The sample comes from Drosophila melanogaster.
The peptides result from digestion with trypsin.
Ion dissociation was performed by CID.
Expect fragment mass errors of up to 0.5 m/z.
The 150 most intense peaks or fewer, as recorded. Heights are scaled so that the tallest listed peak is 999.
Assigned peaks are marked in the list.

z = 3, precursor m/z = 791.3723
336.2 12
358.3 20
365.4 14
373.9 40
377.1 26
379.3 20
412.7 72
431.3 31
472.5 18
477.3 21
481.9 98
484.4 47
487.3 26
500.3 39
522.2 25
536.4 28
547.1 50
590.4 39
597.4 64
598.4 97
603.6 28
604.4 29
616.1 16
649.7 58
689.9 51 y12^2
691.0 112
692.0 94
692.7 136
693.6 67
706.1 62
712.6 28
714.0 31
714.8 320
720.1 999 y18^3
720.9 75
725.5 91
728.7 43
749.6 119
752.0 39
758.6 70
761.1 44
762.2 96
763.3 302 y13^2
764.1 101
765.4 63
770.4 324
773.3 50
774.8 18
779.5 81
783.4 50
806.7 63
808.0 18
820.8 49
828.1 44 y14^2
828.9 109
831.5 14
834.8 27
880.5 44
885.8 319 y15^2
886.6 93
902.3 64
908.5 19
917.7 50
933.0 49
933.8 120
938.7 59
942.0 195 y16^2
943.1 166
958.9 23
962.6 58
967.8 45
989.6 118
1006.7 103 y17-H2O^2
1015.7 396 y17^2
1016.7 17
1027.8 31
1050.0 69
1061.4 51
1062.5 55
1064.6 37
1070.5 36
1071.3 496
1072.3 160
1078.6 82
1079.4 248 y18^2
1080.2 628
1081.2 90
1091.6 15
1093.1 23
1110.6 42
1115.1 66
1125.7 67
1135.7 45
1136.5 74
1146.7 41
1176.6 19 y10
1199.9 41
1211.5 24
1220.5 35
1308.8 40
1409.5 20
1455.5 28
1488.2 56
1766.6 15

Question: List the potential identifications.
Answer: TIQM[+15.9949]IDEFSDVNEGEKELMK, probability 99%

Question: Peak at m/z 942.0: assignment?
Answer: That's y16^2 at m/z 942.0, in other words the last 16 residues (IDEFSDVNEGEKELMK), charge 2+.

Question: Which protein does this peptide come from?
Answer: Polycomb protein Su(z)12 (Su(z)12, Q9NJG9), residues 560 to 579.